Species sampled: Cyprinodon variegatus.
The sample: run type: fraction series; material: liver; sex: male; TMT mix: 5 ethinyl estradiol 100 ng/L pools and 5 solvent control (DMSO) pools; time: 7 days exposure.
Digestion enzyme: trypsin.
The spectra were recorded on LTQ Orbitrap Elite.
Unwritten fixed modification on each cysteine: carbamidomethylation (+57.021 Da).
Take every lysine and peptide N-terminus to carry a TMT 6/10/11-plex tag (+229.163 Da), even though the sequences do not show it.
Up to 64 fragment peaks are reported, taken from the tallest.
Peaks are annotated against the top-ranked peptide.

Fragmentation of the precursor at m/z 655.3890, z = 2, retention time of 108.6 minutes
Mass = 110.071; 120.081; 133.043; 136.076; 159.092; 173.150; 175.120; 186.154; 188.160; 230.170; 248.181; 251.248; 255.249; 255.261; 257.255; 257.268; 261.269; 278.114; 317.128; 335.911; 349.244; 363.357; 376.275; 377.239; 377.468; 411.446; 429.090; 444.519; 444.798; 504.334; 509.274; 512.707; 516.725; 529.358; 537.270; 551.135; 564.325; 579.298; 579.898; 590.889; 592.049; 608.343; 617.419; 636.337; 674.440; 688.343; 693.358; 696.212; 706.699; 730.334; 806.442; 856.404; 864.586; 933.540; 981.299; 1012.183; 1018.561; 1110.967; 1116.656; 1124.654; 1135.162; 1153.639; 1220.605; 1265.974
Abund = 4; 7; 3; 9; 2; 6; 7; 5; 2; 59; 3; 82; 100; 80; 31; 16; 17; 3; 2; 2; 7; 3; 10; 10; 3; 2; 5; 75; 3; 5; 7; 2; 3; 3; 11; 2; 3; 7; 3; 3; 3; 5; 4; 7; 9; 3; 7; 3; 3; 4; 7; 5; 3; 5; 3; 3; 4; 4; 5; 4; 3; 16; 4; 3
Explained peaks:
376.275  y1
504.334  y2
617.419  y3
674.440  y4
933.540  y6
377.239  b1
537.270  b2
636.337  b3
693.358  b4
806.442  b5
349.244  a1
509.274  a2
608.343  a3
120.081  imm. F
133.043  imm. C(cam)
230.170  whole tag
Best candidate: FCVGLQK
Probability correct: 0.90
Mods: only the fixed ones; Chemical formula: C54[13C]8H102N12[15N]2O14S; Precursor error: +0.4 ppm; Intensity explained: 22%; Bond coverage: 6 of 6; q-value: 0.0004; Neutral mass: 1308.763 Da; Residues whose order the peaks leave open: none